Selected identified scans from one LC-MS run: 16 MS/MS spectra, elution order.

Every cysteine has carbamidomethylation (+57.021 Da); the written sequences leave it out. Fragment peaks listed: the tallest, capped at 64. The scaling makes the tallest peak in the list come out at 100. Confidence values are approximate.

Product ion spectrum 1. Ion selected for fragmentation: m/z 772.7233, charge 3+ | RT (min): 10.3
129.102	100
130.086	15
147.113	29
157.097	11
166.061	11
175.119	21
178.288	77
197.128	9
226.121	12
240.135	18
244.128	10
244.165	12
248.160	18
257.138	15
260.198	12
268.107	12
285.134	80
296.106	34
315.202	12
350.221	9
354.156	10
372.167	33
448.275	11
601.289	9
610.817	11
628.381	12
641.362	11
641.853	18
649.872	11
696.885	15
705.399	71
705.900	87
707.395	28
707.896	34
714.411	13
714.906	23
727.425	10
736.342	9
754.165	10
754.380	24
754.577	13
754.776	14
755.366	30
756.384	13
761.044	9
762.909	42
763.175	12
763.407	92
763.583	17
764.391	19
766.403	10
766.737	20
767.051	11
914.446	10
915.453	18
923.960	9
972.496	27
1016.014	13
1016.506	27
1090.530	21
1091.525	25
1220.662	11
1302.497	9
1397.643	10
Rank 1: FHSPPDKDEAEATSQKVTVTK picked at isotope +1 (fairly high)
Theoretical neutral mass: 2314.1441 Da; Intensity explained: 26%; Bonds covered: 6 of 20; Species: Mus musculus; Residues whose order the peaks leave open: F1-H2, P5-V17, T18-V19
Annotated peaks:
147.113	y1
248.160	y2
448.275	y4
923.960	y17++
972.496	y18++
1016.014	y19++
285.134	b2
372.167	b3
129.102	y1-H2O
130.086	y1-NH3
915.453	y17-NH3++
354.156	b3-H2O
257.138	a2

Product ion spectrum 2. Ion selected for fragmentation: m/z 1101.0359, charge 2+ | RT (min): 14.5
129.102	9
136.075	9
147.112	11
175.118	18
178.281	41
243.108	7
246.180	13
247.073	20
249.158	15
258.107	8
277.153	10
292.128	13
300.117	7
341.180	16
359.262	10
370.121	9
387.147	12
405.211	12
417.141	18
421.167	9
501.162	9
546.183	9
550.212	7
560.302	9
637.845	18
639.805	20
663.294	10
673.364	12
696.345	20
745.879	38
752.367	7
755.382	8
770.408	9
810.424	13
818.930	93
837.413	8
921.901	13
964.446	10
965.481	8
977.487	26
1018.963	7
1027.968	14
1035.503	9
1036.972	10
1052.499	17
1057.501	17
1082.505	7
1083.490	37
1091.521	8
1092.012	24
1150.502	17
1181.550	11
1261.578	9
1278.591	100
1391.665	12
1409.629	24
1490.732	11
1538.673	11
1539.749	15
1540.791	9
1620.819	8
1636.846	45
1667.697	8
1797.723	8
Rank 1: MDSTEPPYSQKRYEEIVK picked at isotope +1 (fairly high)
Theoretical neutral mass: 2199.0518 Da; Intensity explained: 31%; Bonds covered: 6 of 17; Species: Mus musculus; Residues whose order the peaks leave open: M1-D2, S3-E5, P7-E15
Annotated peaks:
147.112	y1
246.180	y2
359.262	y3
770.408	y12++
1636.846	y13
818.930	y13++
977.487	y16++
247.073	b2
129.102	y1-H2O
810.424	y13-NH3++
417.141	b4-H2O
546.183	b5-H2O
1018.963	b17-NH3++
1091.521	precursor-H2O++
1092.012	precursor-NH3++
136.075	imm Y

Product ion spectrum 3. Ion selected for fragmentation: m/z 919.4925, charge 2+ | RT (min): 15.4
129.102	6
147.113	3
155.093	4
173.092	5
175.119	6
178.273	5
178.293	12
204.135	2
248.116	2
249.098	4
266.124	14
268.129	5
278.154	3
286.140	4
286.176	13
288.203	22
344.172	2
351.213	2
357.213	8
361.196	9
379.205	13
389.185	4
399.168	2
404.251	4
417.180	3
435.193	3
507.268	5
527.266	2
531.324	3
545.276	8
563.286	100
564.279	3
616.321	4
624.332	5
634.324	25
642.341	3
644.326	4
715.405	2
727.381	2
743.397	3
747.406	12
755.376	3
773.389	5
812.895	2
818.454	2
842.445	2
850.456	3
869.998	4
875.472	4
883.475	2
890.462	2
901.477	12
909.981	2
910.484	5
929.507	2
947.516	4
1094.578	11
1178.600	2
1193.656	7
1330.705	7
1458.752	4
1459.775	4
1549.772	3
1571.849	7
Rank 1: HQLQHVFSLSEKDLR picked at isotope +1 (high)
Theoretical neutral mass: 1835.9642 Da; Intensity explained: 37%; Bonds covered: 11 of 14; Species: Mus musculus; Residues whose order the peaks leave open: S8-L9, S10-E11, K12-D13
Annotated peaks:
175.119	y1
288.203	y2
531.324	y4
747.406	y6
947.516	y8
1094.578	y9
1193.656	y10
1330.705	y11
1458.752	y12
1571.849	y13
850.456	y14++
266.124	b2
379.205	b3
507.268	b4
644.326	b5
743.397	b6
890.462	b7
1549.772	b13
929.507	y8-H2O
248.116	b2-H2O
249.098	b2-NH3
361.196	b3-H2O
351.213	a3
909.981	precursor-H2O++
910.484	precursor-NH3++
357.213	KDL internal

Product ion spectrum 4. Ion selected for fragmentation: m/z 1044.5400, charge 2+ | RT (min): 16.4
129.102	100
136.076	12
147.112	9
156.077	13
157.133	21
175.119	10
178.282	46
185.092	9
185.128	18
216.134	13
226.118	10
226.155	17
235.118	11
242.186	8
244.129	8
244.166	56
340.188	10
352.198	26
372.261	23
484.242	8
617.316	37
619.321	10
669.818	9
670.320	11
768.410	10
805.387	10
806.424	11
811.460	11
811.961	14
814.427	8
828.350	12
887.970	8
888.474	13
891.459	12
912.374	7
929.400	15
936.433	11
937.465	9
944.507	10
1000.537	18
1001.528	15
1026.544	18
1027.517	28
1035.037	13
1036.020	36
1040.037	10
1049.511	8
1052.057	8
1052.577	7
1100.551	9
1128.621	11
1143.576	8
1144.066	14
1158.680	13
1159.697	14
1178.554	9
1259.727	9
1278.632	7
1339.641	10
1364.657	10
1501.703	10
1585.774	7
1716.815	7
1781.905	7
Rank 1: YGMNPHQTPAQLYTLKPK picked at isotope +1 (fairly high)
Theoretical neutral mass: 2086.0670 Da; Intensity explained: 36%; Bonds covered: 8 of 17; Species: Mus musculus; Residues whose order the peaks leave open: Y1-N4, P5-Q7, P9-L12, T14-L15
Annotated peaks:
147.112	y1
244.166	y2
372.261	y3
1158.680	y10
1259.727	y11
811.460	y14++
828.350	b7
929.400	b8
669.818	b12++
1501.703	b13
129.102	y1-H2O
226.155	y2-H2O
912.374	b8-NH3
1035.037	precursor-H2O++
136.076	imm Y
670.320	b12++ 13C
811.961	y14++ 13C

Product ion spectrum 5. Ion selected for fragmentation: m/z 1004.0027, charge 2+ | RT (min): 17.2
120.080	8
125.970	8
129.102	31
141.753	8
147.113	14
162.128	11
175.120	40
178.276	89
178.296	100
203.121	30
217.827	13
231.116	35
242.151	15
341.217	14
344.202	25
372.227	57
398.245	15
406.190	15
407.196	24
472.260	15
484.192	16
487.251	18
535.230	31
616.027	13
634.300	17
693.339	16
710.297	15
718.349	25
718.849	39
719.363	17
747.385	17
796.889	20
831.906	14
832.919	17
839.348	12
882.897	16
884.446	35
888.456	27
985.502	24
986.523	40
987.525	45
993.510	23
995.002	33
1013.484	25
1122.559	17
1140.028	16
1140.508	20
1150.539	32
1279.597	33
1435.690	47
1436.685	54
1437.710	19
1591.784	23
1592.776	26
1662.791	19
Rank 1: MVLAGVGVEHEHLVECAR picked at isotope +1 (high)
Theoretical neutral mass: 2004.9874 Da; Intensity explained: 51%; Bonds covered: 14 of 17; Species: Mus musculus; Residues whose order the peaks leave open: M1-V2, G7-V8, C16-A17
Annotated peaks:
175.120	y1
406.190	y3
535.230	y4
634.300	y5
747.385	y6
884.446	y7
1013.484	y8
1150.539	y9
1279.597	y10
1435.690	y12
718.349	y12++
1591.784	y14
1662.791	y15
831.906	y15++
888.456	y16++
231.116	b2
344.202	b3
472.260	b5
993.510	b10
1122.559	b11
203.121	a2
995.002	precursor-NH3++
242.151	LAG internal
341.217	VLAG internal
718.849	y12++ 13C
1436.685	y12 13C
1592.776	y14 13C

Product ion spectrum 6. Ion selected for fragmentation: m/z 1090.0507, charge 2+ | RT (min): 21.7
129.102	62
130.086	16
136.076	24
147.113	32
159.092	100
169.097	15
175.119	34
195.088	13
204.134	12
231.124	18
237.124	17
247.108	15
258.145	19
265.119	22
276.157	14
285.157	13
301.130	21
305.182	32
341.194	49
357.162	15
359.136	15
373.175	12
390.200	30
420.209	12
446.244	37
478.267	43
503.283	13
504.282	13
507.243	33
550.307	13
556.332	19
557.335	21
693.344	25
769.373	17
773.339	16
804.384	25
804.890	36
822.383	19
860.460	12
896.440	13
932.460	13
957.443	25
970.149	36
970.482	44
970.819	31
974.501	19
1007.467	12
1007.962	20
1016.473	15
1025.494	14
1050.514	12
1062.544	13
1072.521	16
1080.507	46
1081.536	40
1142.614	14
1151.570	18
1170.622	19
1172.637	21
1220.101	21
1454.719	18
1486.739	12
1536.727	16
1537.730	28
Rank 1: KGELRFENPVWESVSDSAK picked at isotope +1 (high)
Theoretical neutral mass: 2177.0753 Da; Intensity explained: 33%; Bonds covered: 11 of 18; Species: Mus musculus; Residues whose order the peaks leave open: G2-E3, L4-E7, P9-V10, S13-V14, S17-A18
Annotated peaks:
147.113	y1
305.182	y3
420.209	y4
507.243	y5
693.344	y7
822.383	y8
932.460	y16++
1025.494	y18++
860.460	b7
974.501	b8
1170.622	b10
1016.473	b18++
129.102	y1-H2O
130.086	y1-NH3
804.384	y8-H2O
169.097	b2-NH3
1007.962	b18-NH3++
159.092	imm W

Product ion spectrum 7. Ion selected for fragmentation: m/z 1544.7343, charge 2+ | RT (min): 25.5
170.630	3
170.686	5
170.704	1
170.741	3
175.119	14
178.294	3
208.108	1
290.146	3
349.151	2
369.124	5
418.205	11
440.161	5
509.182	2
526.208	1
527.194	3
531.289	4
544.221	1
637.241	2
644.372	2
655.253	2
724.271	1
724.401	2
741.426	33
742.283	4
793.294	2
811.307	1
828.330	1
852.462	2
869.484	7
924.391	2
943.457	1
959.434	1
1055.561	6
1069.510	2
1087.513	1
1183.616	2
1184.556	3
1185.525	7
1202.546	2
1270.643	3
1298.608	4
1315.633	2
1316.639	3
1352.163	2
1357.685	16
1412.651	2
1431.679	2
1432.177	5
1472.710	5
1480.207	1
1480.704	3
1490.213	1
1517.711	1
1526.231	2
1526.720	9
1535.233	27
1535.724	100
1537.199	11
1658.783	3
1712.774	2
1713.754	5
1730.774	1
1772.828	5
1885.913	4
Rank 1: QPCASQSSLKDINWDSSQWQPLIQDR picked at isotope +1 (high)
Theoretical neutral mass: 3086.4516 Da; Intensity explained: 85%; Bonds covered: 20 of 25; Species: Mus musculus; Residues whose order the peaks leave open: C3-S5, Q6-L9
Annotated peaks:
175.119	y1
290.146	y2
418.205	y3
531.289	y4
644.372	y5
741.426	y6
869.484	y7
1055.561	y8
1183.616	y9
1270.643	y10
1357.685	y11
1472.710	y12
1658.783	y13
1772.828	y14
1885.913	y15
943.457	y15++
1431.679	y24++
1480.207	y25++
544.221	b5
959.434	b9
1087.513	b10
1202.546	b11
1315.633	b12
1730.774	b15
724.401	y6-NH3
852.462	y7-NH3
208.108	b2-H2O
369.124	b3-NH3
440.161	b4-NH3
526.208	b5-H2O
527.194	b5-NH3
655.253	b6-NH3
742.283	b7-NH3
828.330	b8-H2O
1069.510	b10-H2O
1185.525	b11-NH3
1298.608	b12-NH3
1412.651	b13-NH3
1712.774	b15-H2O
1713.754	b15-NH3
1535.233	precursor-H2O++
1535.724	precursor-NH3++
1316.639	b12 13C
1432.177	y24++ 13C
1480.704	y25++ 13C

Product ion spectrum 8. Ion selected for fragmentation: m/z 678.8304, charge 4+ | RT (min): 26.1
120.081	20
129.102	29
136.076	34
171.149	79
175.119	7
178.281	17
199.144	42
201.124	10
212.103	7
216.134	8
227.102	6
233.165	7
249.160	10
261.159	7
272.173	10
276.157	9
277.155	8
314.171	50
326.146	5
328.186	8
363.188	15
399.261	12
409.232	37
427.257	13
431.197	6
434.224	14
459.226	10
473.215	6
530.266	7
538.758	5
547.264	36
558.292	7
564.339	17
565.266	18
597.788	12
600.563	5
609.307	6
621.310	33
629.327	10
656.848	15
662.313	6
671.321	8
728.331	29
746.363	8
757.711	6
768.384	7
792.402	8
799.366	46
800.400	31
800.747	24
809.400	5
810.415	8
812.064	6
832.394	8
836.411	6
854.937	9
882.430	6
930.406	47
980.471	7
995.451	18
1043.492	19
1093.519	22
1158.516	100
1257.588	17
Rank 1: MDETKGVAYVYLFTPNNFPDPHR picked at isotope +1 (high)
Theoretical neutral mass: 2710.2850 Da; Intensity explained: 29%; Bonds covered: 12 of 22; Species: Mus musculus; Residues whose order the peaks leave open: M1-A8, P15-N16, P19-D20, P21-H22
Annotated peaks:
175.119	y1
409.232	y3
621.310	y5
768.384	y6
882.430	y7
1093.519	y9
547.264	y9++
597.788	y10++
671.321	y11++
809.400	y13++
832.394	b8
995.451	b9
1257.588	b11
662.313	y11-H2O++
800.400	y13-H2O++
538.758	b10-H2O++
326.146	PNN internal
473.215	PNNF internal
120.081	imm F
136.076	imm Y

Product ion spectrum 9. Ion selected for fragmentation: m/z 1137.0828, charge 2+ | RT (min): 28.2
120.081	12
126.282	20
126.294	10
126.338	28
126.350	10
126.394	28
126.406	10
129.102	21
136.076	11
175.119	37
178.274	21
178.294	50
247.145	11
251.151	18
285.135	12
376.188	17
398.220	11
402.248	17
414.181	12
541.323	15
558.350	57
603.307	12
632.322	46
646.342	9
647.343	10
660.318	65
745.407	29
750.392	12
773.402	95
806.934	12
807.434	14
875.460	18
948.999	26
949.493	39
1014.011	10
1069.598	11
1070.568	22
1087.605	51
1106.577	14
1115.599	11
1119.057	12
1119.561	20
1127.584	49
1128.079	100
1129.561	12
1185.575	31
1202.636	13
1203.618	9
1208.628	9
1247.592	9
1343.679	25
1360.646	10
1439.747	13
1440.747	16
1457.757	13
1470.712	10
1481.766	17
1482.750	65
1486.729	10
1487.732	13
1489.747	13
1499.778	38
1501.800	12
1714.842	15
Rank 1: VFEFHLPAEDMAVIDRLNR picked at isotope +1 (high)
Theoretical neutral mass: 2271.1470 Da; Intensity explained: 69%; Bonds covered: 11 of 18; Species: Mus musculus; Residues whose order the peaks leave open: V1-F2, P7-E9, M11-V13, I14-D15, L17-N18
Annotated peaks:
175.119	y1
402.248	y3
558.350	y4
1087.605	y9
1202.636	y10
1499.778	y13
750.392	y13++
806.934	y14++
875.460	y15++
948.999	y16++
247.145	b2
376.188	b3
660.318	b5
773.402	b6
1185.575	b10
1486.729	b13
1714.842	b15
541.323	y4-NH3
1069.598	y9-H2O
1070.568	y9-NH3
1481.766	y13-H2O
1482.750	y13-NH3
632.322	a5
745.407	a6
1127.584	precursor-H2O++
1128.079	precursor-NH3++
251.151	HL internal
285.135	FH internal
398.220	FHL internal
414.181	EFH internal
120.081	imm F
807.434	y14++ 13C
949.493	y16++ 13C
1487.732	b13 13C

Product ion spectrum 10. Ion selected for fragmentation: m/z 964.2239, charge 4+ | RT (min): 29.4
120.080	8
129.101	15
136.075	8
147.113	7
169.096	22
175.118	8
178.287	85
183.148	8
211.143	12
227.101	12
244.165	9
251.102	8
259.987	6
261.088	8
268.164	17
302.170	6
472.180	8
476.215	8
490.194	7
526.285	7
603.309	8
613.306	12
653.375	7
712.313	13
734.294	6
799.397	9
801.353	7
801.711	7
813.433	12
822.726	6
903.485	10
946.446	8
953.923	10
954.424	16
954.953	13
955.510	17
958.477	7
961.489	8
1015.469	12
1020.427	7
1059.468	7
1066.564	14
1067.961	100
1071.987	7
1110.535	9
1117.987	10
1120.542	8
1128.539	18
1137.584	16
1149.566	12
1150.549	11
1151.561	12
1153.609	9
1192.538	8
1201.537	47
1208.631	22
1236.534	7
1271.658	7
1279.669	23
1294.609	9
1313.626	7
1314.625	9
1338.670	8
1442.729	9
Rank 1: METQPVLTDLPLLPAVPMAGDCSSTATDQPGKESAPK picked at isotope +1 (fairly high)
Theoretical neutral mass: 3851.8631 Da; Intensity explained: 43%; Bonds covered: 13 of 36; Species: Mus musculus; Residues whose order the peaks leave open: M1-E2, T3-Q4, P5-L7, T8-D9, P14-V16, P17-M18, A19-Q29, P30-A35
Annotated peaks:
147.113	y1
244.165	y2
813.433	y8
953.923	y19++
1067.961	y21++
712.313	y21+++
1201.537	y24++
801.353	y24+++
1314.625	y26++
261.088	b2
490.194	b4
799.397	b7
1015.469	b9
1128.539	b10
1338.670	b12
129.101	y1-H2O
1059.468	y21-NH3++
1192.538	y24-H2O++
472.180	b4-H2O
1110.535	b10-H2O
268.164	PAV internal
526.285	PVLTD internal
954.424	y19++ 13C

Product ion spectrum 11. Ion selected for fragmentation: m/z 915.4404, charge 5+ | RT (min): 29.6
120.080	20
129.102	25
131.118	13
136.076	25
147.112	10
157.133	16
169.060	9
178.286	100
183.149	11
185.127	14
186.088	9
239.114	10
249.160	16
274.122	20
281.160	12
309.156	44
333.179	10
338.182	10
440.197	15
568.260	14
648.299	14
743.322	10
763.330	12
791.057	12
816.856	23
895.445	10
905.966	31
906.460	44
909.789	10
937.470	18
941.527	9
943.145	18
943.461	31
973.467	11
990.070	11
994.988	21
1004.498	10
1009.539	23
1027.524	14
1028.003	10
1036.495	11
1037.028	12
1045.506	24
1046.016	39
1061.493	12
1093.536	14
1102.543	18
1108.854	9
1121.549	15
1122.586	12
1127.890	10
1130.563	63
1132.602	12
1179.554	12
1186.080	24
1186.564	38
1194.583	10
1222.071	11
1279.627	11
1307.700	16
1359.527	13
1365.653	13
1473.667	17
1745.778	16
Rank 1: LCSEMEELAEHGVFLPPNMQGLTDEQIEELKLKDEWGEK picked at isotope +1 (fairly high)
Theoretical neutral mass: 4571.1546 Da; Intensity explained: 44%; Bonds covered: 16 of 38; Species: Mus musculus; Residues whose order the peaks leave open: L1-C2, S3-V13, P17-M19, G21-L22, E25-L30, L32-K33, E35-W36, G37-E38
Annotated peaks:
147.112	y1
333.179	y3
648.299	y5
763.330	y6
1004.498	y8
1132.602	y9
937.470	y15++
994.988	y16++
1045.506	y17++
1130.563	y19++
1194.583	y20++
1365.653	y23++
943.145	y24+++
274.122	b2
743.322	b13++
816.856	b14++
1745.778	b15
129.102	y1-H2O
1036.495	y17-H2O++
1093.536	y18-NH3++
1121.549	y19-H2O++
1186.080	y20-NH3++
309.156	PPN internal
440.197	PPNM internal
120.080	imm F
1046.016	y17++ 13C

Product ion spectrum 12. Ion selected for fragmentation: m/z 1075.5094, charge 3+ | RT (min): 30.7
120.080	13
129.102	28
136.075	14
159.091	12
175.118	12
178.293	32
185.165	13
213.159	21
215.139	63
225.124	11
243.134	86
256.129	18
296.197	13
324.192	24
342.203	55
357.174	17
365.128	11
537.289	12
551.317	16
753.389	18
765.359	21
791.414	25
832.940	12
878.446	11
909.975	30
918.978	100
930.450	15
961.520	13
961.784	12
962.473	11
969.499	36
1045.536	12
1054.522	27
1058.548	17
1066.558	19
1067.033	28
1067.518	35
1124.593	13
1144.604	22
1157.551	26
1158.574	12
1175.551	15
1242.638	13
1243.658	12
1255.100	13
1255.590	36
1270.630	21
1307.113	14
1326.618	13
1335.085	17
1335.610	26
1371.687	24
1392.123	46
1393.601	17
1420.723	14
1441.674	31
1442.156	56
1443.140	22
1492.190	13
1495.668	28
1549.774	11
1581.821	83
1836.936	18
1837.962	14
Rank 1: ELVVNCCTEFIHLISSEANEICNKSEK picked at isotope +1 (fairly high)
Theoretical neutral mass: 3222.4995 Da; Intensity explained: 30%; Bonds covered: 8 of 26; Species: Mus musculus; Residues whose order the peaks leave open: E1-L2, C7-I14, S15-E20, C22-K27
Annotated peaks:
765.359	y6
878.446	y7
1495.668	y13
1255.100	y21++
1335.085	y22++
1392.123	y23++
1441.674	y24++
243.134	b2
342.203	b3
129.102	y1-H2O
1175.551	y10-NH3
225.124	b2-H2O
324.192	b3-H2O
215.139	a2
120.080	imm F

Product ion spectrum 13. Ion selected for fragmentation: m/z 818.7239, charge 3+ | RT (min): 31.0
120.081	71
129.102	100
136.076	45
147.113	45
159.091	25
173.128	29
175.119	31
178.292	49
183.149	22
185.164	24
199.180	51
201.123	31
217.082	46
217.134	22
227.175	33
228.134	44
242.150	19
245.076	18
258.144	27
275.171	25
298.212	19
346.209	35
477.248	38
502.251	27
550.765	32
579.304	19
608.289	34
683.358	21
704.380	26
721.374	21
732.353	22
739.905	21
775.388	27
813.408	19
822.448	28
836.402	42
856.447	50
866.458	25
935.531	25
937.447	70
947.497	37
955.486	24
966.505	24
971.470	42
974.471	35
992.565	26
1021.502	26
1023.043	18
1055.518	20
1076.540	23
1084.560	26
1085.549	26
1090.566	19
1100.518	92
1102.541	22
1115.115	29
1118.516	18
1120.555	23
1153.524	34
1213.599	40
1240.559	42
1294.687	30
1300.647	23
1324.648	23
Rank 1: SELQREIDELSSETDLMMAQK picked at isotope +1 (high)
Theoretical neutral mass: 2452.1462 Da; Intensity explained: 40%; Bonds covered: 14 of 20; Species: Mus musculus; Residues whose order the peaks leave open: S1-E2, L3-I7, S12-E13
Annotated peaks:
147.113	y1
275.171	y2
346.209	y3
477.248	y4
608.289	y5
721.374	y6
836.402	y7
937.447	y8
1153.524	y10
1240.559	y11
217.082	b2
856.447	b7
971.470	b8
1100.518	b9
550.765	b9++
1213.599	b10
1300.647	b11
129.102	y1-H2O
258.144	y2-NH3

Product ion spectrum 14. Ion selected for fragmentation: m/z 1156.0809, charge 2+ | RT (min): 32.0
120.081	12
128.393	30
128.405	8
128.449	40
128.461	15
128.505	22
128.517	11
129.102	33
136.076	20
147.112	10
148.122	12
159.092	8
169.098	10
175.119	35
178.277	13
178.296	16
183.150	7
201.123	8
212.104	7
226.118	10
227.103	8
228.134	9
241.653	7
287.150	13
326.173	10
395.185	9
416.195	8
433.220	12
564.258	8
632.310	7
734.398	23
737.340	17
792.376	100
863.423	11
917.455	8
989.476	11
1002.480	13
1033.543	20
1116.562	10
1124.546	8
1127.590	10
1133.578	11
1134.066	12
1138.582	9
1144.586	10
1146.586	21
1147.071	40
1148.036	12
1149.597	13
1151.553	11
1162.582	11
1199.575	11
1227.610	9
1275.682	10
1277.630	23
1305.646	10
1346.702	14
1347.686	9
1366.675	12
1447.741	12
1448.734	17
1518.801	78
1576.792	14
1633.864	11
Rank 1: FREMLDATALEAVEQQFGVR picked at isotope +1 (high)
Theoretical neutral mass: 2309.1474 Da; Intensity explained: 48%; Bonds covered: 11 of 19; Species: Mus musculus; Residues whose order the peaks leave open: F1-E3, L5-D6, A12-V13, Q15-V19
Annotated peaks:
175.119	y1
734.398	y6
1033.543	y9
1162.582	y10
1275.682	y11
1346.702	y12
1518.801	y14
433.220	b3
564.258	b4
792.376	b6
863.423	b7
1277.630	b11
1447.741	b13
1576.792	b14
1144.586	y10-H2O
287.150	b2-NH3
416.195	b3-NH3
1146.586	precursor-H2O++
1147.071	precursor-NH3++
120.081	imm F
1448.734	b13 13C

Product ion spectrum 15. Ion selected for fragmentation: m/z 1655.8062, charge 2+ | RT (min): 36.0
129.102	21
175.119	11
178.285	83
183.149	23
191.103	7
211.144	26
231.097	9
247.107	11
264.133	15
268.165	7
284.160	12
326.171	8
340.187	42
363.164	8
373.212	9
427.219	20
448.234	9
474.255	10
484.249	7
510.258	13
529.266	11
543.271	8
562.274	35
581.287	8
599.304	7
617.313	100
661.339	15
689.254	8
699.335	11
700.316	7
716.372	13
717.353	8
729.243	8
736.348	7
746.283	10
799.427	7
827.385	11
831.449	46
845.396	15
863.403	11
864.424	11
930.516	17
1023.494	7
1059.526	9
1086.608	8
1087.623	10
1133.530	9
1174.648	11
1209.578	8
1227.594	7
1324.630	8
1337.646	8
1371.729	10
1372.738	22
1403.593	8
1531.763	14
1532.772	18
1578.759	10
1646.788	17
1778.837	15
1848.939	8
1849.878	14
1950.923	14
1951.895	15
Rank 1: STLATSSSQPVWLTAMDCPTSGVVGLVNCLR picked at isotope +3 (fairly high)
Theoretical neutral mass: 3306.6047 Da; Intensity explained: 32%; Bonds covered: 14 of 30; Species: Mus musculus; Residues whose order the peaks leave open: S1-A4, S6-Q9, P10-V11, W12-M16, P19-S21, G22-V23, G25-L26, C29-L30
Annotated peaks:
175.119	y1
448.234	y3
562.274	y4
661.339	y5
831.449	y7
930.516	y8
1086.608	y10
1371.729	y13
1531.763	y14
1646.788	y15
373.212	b4
474.255	b5
863.403	b9
1059.526	b11
1023.494	y19-NH3++
284.160	b3-H2O
543.271	b6-H2O
845.396	b9-H2O
1227.594	b12-H2O
1372.738	y13 13C
1532.772	y14 13C

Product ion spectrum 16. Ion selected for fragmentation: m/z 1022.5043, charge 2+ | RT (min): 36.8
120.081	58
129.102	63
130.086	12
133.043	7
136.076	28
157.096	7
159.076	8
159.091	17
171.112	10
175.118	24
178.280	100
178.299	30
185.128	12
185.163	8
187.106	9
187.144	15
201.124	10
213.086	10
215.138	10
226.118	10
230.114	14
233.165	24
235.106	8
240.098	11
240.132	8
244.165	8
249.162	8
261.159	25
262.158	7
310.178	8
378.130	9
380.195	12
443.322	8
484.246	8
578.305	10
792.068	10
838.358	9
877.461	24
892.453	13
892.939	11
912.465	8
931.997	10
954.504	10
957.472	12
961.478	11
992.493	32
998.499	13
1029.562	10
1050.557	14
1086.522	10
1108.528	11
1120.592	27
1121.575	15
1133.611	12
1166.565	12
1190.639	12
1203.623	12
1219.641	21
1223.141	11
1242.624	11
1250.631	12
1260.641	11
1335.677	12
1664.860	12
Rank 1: FLADDFDVKDWINAAFR picked at isotope +1 (fairly high)
Theoretical neutral mass: 2041.9898 Da; Intensity explained: 27%; Bonds covered: 7 of 16; Species: Mus musculus; Residues whose order the peaks leave open: F1-L2, A3-D7, W11-I12, N13-F16
Annotated peaks:
175.118	y1
578.305	y5
877.461	y7
992.493	y8
1120.592	y9
1219.641	y10
261.159	b2
233.165	a2
378.130	DDF internal
120.081	imm F
159.091	imm W

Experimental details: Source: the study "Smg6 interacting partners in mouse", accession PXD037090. Species of origin: Mus musculus. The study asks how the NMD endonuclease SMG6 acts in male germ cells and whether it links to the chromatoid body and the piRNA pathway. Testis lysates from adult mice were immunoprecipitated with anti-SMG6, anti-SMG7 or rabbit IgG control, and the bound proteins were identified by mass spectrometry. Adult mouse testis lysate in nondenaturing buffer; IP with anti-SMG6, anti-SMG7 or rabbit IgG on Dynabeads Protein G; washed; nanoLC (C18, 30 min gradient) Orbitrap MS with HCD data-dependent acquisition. Experimental condition: material: chromatoid body from testis; genotype: Smg6 germ-cell conditional knockout (Ngn3-Cre); extract: DDX4 immunoprecipitation (chromatoid body isolation). Protease: trypsin. MS instrument: LTQ Orbitrap Elite | fragmentation: HCD.